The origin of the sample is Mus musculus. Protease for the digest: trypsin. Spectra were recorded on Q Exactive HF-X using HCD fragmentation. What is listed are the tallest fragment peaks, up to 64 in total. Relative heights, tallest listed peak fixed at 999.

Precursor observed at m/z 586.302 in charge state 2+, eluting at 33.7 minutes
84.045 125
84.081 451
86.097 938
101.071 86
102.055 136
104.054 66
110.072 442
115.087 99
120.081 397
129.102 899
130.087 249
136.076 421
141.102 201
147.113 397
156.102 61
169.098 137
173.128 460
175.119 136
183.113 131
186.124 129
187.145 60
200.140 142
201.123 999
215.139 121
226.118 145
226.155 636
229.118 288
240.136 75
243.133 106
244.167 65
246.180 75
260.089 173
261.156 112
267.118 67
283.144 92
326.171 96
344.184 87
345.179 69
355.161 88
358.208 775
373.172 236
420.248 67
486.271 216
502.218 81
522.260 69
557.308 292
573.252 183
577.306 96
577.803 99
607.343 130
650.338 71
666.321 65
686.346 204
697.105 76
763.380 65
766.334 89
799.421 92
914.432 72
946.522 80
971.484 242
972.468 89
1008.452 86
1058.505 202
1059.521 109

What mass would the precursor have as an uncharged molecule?
Applying (m/z − 1.00728) × 2 yields 1170.589 Da.

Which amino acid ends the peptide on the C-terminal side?
N, asparagine.

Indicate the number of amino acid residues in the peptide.
12 residues in total.

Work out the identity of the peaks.
y2 +KN 261.156 | y3 +P 358.208 | y5 +GA 486.271 | y6 +A 557.308 | y8 +LE 799.421 | y10 +GD 971.484 | y11 +S 1058.505 | b2 +LS 201.123 | b4 +GD 373.172 | b7 +LEA 686.346 | b2-H2O 183.113 | b3-H2O 240.136 | b4-H2O 355.161 | a2 173.128 | a4 345.179 | parent-H2O 2+ 577.306 | internal GAP 226.118 | internal SGD 260.089 | imm(E-H2O) 84.045 | imm(K-NH3) 84.081 | imm(L/I) 86.097 | imm(E) 102.055 | parent-H2O 2+ isotope 577.803

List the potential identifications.
LSGDLEAGAPKN (confidence 99%)

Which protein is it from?
Treacle protein (Tcof1, O08784), residues 1190 to 1201.

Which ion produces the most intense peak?
m/z 201.123 is assigned as b2, that is, the first 2 residues (LS), charge 1+.

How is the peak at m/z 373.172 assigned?
Ion: b4. m/z: 373.172. Corresponds to the first 4 residues (LSGD), charge 1+.

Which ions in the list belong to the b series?
b2, b4 and b7.